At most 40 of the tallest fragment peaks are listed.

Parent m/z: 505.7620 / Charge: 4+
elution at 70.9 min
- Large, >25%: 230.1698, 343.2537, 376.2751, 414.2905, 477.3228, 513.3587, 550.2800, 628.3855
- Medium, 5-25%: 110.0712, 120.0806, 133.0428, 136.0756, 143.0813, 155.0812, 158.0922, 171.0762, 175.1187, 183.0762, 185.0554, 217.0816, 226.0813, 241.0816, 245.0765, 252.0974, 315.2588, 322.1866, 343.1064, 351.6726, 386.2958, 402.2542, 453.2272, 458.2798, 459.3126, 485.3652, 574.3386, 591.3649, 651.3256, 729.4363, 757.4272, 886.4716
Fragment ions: y1 376.2751; y2 477.3228; y3 591.3649; b1 343.2537; b2 414.2905; b3 513.3587; b4 628.3855; b5 757.4272; b6 886.4716; y2-H2O 459.3126; y3-NH3 574.3386; a1 315.2588; a2 386.2958; a3 485.3652; a5 729.4363; int. DE-CO 217.0816; int. DE 245.0765; intact tag 230.1698
Shortlist:
* [+229.1629]-LAVDEEENADNNTK[+229.1629], firm
Chemical formula: C78[13C]8H140N20[15N]2O33
Share of listed intensity explained: 64%
Bonds covered: 9 of 13
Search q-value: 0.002
From protein: Transferrin receptor protein 1 (TFRC, P02786)
Residues: 40-53
Protein's organism: Homo sapiens
Residues the ladder does not order: E7-N11

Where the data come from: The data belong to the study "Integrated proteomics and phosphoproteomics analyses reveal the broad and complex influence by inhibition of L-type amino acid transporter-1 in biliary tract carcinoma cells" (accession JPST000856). This sample is of Homo sapiens origin. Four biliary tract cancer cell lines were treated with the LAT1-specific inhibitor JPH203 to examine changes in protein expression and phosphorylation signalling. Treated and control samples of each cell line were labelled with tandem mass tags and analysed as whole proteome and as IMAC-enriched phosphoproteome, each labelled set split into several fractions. Recorded for this sample: strain: KKU-100; material: biliary tract cancer cells; extract: whole proteome. The digesting enzyme was trypsin. Measurements were performed with Q Exactive as the instrument.